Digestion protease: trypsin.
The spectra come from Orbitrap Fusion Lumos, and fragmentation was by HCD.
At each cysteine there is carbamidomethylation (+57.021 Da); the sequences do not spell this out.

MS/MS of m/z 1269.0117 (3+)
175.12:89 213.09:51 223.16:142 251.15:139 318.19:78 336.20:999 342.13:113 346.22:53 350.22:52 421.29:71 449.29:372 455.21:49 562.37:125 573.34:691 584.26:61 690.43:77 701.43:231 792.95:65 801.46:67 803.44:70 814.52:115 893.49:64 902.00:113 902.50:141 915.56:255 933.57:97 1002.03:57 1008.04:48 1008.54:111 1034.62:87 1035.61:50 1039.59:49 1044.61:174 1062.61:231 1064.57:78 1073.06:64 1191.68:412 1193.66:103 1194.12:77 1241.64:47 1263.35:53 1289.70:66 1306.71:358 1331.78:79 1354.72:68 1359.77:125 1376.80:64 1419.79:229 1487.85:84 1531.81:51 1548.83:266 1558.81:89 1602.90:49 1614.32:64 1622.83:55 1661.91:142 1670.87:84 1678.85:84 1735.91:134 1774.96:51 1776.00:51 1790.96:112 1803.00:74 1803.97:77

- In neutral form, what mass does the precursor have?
  Subtract 1.00728 from the m/z and multiply the result by 3: 3804.013 Da.

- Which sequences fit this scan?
  VVHIIQSREPSLKNSNPDEIEIDFETLKPSTLR
Estimated confidence: secure

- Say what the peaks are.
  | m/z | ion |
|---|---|
| 175.12 | y1+ |
| 213.09 | PD internal |
| 223.16 | HI-CO internal |
| 251.15 | HI internal |
| 318.19 | b3-H2O+ |
| 336.20 | b3+ |
| 342.13 | PDE internal |
| 350.22 | VHI internal |
| 421.29 | a4+ |
| 449.29 | b4+ |
| 455.21 | PDEI internal |
| 562.37 | b5+ |
| 573.34 | y5+ |
| 584.26 | PDEIE internal |
| 690.43 | b6+ |
| 701.43 | y6+ |
| 792.95 | b14-NH3++ |
| 801.46 | b14++ |
| 814.52 | y7+ |
| 893.49 | b16-NH3++ |
| 902.00 | b16++ |
| 902.50 | b16++ 13C |
| 915.56 | y8+ |
| 933.57 | b8+ |
| 1002.03 | y17++ |
| 1008.04 | b18++ |
| 1008.54 | b18++ 13C |
| 1034.62 | a9+ |
| 1044.61 | y9+ |
| 1062.61 | b9+ |
| 1191.68 | y10+ |
| 1241.64 | b22-NH3++ |
| 1263.35 | prec-NH3+++ |
| 1306.71 | y11+ |
| 1331.78 | a12+ |
| 1359.77 | b12+ |
| 1419.79 | y12+ |
| 1531.81 | y13-NH3+ |
| 1548.83 | y13+ |
| 1661.91 | y14+ |
| 1790.96 | y15+ |
| 1803.00 | b16+ |